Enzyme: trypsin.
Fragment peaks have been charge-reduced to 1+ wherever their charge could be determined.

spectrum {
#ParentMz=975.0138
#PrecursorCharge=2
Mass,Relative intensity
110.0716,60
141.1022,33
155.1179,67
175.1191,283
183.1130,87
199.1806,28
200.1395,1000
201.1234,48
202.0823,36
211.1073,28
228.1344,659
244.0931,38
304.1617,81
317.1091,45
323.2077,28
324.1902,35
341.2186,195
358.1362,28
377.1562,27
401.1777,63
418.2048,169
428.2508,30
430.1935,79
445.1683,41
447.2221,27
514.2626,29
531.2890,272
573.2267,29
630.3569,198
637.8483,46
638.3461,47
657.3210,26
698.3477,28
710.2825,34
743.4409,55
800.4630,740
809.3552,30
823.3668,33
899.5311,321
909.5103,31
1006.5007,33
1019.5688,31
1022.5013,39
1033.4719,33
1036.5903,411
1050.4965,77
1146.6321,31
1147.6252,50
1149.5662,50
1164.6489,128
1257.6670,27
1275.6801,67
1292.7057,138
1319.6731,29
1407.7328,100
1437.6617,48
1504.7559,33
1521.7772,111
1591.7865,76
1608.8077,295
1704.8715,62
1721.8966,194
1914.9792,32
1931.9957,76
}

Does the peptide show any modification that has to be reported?
None to report.

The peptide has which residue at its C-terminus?
Residue: arginine (R).

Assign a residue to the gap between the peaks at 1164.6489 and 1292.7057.
Gap: 128.0568 | Match: glutamine (Q) | Residue mass: 128.0586

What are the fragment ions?
y(1) (175.12), y(2) (304.16), y(3) (418.20), y(4) (531.29), y(5) (630.36), y(6) (743.44), y(7) (800.46), y(8) (899.53), y(9) (1036.59), y(10) (1164.65), y(11) (1292.71), y(12) (1407.73), y(13) (1521.78), y(14) (1608.81), y(15) (1721.90), b(2) (228.13), b(3) (341.22), b(4) (428.25), b(6) (657.32), b(9) (1050.50), b(10) (1149.57), b(12) (1319.67), y(3)-NH3 (401.18), y(4)-NH3 (514.26), y(9)-NH3 (1019.57), y(10)-H2O (1146.63), y(10)-NH3 (1147.63), y(11)-NH3 (1275.68), y(11)-H2O^2 (637.85), y(11)-NH3^2 (638.35), y(13)-NH3 (1504.76), y(14)-NH3 (1591.79), y(15)-NH3 (1704.87), b(2)-NH3 (211.11), b(3)-H2O (323.21), b(3)-NH3 (324.19), b(9)-NH3 (1033.47), a(2) (200.14), a(9) (1022.50), int. LS-H2O (183.11), int. LS (201.12), int. SN (202.08), int. DQ (244.09), int. SND (317.11), int. NDQ (358.14), int. LSND (430.19), int. SNDQ (445.17), immonium H (110.07)

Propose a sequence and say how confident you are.
- NILSNDQQHVGLVLNER (99%)